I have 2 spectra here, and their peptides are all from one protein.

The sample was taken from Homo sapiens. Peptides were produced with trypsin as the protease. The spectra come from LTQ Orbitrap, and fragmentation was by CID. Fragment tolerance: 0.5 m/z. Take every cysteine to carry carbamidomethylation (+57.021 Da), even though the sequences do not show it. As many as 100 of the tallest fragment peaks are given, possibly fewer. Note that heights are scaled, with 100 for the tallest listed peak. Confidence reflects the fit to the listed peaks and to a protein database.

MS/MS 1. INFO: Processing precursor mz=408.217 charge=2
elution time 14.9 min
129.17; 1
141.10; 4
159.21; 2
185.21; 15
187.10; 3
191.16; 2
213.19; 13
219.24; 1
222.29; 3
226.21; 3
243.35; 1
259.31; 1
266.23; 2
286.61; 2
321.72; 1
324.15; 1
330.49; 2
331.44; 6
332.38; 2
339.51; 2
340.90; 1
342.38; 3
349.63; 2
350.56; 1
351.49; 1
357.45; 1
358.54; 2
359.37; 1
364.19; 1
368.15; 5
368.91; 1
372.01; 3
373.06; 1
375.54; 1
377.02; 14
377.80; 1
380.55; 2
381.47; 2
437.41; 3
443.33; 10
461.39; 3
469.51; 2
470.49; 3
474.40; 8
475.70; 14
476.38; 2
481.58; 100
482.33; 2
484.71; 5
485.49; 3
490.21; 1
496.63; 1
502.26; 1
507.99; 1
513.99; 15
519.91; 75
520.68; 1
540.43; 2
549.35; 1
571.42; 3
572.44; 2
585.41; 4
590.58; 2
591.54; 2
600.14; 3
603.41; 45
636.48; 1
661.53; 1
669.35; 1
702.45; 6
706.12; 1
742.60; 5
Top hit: IVEPTEK - very high, 99%
Assigned peaks:
- 377.02: y3
- 474.40: y4
- 603.41: y5
- 702.45: y6
- 213.19: b2
- 342.38: b3
- 540.43: b5
- 585.41: y5-H2O
- 185.21: a2

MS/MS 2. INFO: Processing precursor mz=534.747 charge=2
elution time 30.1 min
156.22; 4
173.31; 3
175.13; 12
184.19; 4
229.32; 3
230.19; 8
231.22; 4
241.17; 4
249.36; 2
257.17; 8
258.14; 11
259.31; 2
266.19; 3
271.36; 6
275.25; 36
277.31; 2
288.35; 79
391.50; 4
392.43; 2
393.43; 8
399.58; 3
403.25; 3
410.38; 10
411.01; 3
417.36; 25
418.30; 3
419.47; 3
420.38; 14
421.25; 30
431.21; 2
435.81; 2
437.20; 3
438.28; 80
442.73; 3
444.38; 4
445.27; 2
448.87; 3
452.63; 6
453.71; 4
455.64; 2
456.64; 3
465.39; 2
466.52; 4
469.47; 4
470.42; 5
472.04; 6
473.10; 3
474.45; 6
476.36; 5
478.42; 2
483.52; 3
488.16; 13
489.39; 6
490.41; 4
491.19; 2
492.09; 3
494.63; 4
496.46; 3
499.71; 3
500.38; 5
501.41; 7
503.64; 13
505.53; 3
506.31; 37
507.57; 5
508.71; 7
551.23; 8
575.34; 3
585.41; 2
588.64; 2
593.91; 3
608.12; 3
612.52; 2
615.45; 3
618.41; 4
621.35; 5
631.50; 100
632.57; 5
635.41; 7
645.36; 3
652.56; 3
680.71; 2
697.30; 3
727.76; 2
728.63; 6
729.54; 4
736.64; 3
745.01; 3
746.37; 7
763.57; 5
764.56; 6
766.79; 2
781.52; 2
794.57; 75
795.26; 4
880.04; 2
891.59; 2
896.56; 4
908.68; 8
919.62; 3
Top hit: CNYITELR - very high, 99%
Assigned peaks:
- 175.13: y1
- 288.35: y2
- 417.36: y3
- 631.50: y5
- 794.57: y6
- 908.68: y7
- 275.25: b2
- 438.28: b3
- 781.52: b6
- 500.38: y4-H2O
- 501.41: y4-NH3
- 891.59: y7-NH3
- 257.17: b2-H2O
- 258.14: b2-NH3
- 420.38: b3-H2O
- 421.25: b3-NH3
- 635.41: b5-NH3
- 410.38: a3
- 418.30: y3 iso1
- 632.57: y5 iso1

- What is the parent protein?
  Complement C3 (C3, P01024).